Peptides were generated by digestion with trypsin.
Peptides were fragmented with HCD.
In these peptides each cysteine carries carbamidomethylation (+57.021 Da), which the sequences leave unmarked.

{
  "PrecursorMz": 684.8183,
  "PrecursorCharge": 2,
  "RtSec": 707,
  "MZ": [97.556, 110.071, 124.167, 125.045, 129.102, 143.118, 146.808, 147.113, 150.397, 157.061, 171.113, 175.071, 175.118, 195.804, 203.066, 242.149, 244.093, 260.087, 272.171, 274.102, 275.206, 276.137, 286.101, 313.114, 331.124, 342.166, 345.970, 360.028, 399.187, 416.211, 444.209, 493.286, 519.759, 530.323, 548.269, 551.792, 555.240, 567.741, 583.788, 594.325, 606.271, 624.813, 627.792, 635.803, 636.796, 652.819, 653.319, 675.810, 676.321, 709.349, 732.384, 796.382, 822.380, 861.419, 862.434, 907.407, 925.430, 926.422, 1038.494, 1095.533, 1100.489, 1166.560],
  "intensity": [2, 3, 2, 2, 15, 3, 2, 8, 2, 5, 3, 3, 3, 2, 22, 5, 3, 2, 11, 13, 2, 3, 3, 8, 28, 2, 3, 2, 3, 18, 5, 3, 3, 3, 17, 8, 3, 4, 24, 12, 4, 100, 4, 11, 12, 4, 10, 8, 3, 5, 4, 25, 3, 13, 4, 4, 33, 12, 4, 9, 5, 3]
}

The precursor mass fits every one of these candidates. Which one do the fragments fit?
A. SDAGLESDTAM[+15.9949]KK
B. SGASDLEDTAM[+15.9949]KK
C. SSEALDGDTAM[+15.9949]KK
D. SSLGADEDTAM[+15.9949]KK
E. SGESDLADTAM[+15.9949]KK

A, SDAGLESDTAM[+15.9949]KK.

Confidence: confident, 99%
Fragment annotation: 147.113 (y1), 275.206 (y2), 493.286 (y4), 594.325 (y5), 709.349 (y6), 796.382 (y7), 925.430 (y8), 1038.494 (y9), 519.759 (y9^2), 1095.533 (y10), 548.269 (y10^2), 1166.560 (y11), 583.788 (y11^2), 203.066 (b2), 274.102 (b3), 331.124 (b4), 444.209 (b5), 129.102 (y1-H2O), 732.384 (y7-CH4SO), 907.407 (y8-H2O), 551.792 (y11-CH4SO^2), 313.114 (b4-H2O), 555.240 (b6-H2O), 175.071 (a2), 416.211 (a5), 652.819 (p-CH4SO^2), 675.810 (p-H2O^2), 143.118 (internal GL-CO), 171.113 (internal GL), 242.149 (internal AGL), 244.093 (internal DAG), 276.137 (internal M[+15.9949]K)